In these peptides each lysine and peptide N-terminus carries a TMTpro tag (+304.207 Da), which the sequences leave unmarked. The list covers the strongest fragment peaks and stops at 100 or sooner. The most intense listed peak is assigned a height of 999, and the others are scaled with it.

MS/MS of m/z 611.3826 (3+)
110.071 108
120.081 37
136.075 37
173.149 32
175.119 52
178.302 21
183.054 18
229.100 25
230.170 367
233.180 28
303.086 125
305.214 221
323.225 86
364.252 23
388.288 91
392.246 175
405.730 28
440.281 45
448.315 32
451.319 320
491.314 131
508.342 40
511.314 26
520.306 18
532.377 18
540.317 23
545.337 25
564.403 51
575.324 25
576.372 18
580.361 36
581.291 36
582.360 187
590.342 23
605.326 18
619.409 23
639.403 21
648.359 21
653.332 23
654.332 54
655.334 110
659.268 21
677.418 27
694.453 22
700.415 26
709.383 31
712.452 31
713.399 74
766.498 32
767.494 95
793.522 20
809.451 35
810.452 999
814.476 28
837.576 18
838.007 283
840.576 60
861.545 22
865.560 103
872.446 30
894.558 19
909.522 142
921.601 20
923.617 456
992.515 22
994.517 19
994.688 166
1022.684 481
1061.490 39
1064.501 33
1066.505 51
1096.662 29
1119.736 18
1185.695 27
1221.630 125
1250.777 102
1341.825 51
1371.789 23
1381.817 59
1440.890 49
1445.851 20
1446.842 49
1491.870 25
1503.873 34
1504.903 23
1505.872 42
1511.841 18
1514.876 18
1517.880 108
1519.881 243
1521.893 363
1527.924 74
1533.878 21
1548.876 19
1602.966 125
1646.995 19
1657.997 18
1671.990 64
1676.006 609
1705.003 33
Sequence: SVKVPMMK (0.99)
PTMs: only the fixed ones
Molecular formula: C64[13C]21H149N13[15N]6O19S2
Error: +0.8 ppm
Bonds covered: 7 of 7
Residues the ladder does not order: none
Ions assigned: 305.214 = tag ion, 364.252 = a1, 392.246 = b1, 405.730 = y4²⁺, 451.319 = y1, 491.314 = b2, 582.360 = y2, 713.399 = y3, 810.452 = y4, 909.522 = y5, 923.617 = b3, 994.688 = a4, 1022.684 = b4, 1119.736 = b5, 1250.777 = b6, 1341.825 = y6, 1381.817 = b7, 1440.890 = y7

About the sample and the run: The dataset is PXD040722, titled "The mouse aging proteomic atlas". The sample was prepared from Mus musculus. Experimental condition: strain: C57BL/6J; genotype: wild type; mixed in run: ages 6, 15, 24 and 30 months. The sample was digested using trypsin. The instrument used was Orbitrap Fusion Lumos.